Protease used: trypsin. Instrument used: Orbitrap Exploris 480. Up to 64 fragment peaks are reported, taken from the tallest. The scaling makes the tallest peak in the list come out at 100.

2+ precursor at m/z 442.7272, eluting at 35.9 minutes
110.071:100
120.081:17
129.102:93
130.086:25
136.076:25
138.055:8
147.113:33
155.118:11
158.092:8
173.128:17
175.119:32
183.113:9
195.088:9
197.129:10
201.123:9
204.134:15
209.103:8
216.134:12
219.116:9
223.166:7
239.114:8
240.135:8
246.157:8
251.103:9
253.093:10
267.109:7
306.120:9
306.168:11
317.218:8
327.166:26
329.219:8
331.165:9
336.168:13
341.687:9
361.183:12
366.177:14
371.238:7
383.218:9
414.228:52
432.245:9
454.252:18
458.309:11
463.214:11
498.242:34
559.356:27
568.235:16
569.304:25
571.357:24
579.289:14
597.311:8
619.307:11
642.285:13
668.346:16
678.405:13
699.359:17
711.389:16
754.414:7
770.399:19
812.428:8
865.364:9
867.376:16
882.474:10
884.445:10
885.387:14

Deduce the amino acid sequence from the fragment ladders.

A neutral mass of 883.440 Da follows from the precursor at m/z 442.7272 with charge 2+.

Stepping through the y ions from the C-terminus, beginning from water plus a proton (19.018):
y1 147.113: +128.095 = K
y2 204.134: +57.021 = G
y3 317.218: +113.084 = L/I
y4 432.245: +115.027 = D
y5 569.304: +137.059 = H
Remainder from the last y ion to MH+: 315.14 = a gap (residues unknown)

What the steps support is [315.14]HDLGK; they leave the rest open. L stands for leucine or isoleucine, which have the same mass.

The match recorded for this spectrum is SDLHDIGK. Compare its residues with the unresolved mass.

- SDL: calculated 315.143, observed 315.14
Whole peptide: calculated 883.440 Da, measured 883.440.

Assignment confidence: confident
Matched peaks: y1 +K at 147.113; y2 +G at 204.134; y3 +I at 317.218; y4 +D at 432.245; y5 +H at 569.304; b5 at 568.235; y1-H2O at 129.102; y1-NH3 at 130.086; precursor at 884.445; DLH internal at 366.177; H immonium at 110.071